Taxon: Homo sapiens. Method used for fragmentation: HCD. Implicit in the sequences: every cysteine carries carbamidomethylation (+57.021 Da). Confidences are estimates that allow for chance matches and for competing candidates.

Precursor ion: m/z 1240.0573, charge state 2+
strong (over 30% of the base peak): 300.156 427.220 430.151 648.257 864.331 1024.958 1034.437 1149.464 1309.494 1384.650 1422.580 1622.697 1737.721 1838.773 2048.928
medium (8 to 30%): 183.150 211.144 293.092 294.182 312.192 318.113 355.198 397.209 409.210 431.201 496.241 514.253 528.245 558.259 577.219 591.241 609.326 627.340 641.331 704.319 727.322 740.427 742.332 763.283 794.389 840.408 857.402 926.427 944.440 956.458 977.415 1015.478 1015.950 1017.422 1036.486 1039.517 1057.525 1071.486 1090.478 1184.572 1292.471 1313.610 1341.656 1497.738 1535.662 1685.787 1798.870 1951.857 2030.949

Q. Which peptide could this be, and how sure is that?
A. IGEMPLTDSILCDGLTDAFHNC, probability 99%

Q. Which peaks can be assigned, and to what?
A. 1422.580 y(12) | 300.156 b(3) | 1309.494 y(11) | 430.151 y(3) | 1034.437 y(9) | 427.220 int(PLTD) | 1024.958 y(18)++ | 648.257 y(5) | 864.331 y(7) | 1622.697 y(14) | 1838.773 y(16) | 1149.464 y(10) | 1737.721 y(15) | 577.219 y(4) | 763.283 y(6) | 318.113 int(GEM) | 1535.662 y(13) | 857.402 b(8) | 211.144 int(PL) | 183.150 int(PL-CO) | 312.192 int(PLT) | 641.331 b(6) | 514.253 int(PLTDS) | 1057.525 b(10) | 528.245 b(5) | 1292.471 y(11)-NH3 | 1015.950 y(18)-H2O++ | 1039.517 b(10)-H2O | 926.427 b(9)-H2O | 944.440 b(9) | 293.092 y(2) | 294.182 int(PLT-H2O) | 1090.478 y(19)++ | 977.415 y(8) | 1951.857 y(17)

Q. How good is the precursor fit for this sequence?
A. Computed m/z 1240.0505, giving +5.4 ppm error.

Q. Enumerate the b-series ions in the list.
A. b3, b5, b6, b8, b9 and b10.

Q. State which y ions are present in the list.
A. y2, y3, y4, y5, y6, y7, y8, y9, y10, y11, y12, y13, y14, y15, y16, y17, y18 and y19.

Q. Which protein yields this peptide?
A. Acetyl-CoA acetyltransferase, cytosolic (ACAT2, Q9BWD1), residues 137 to 158.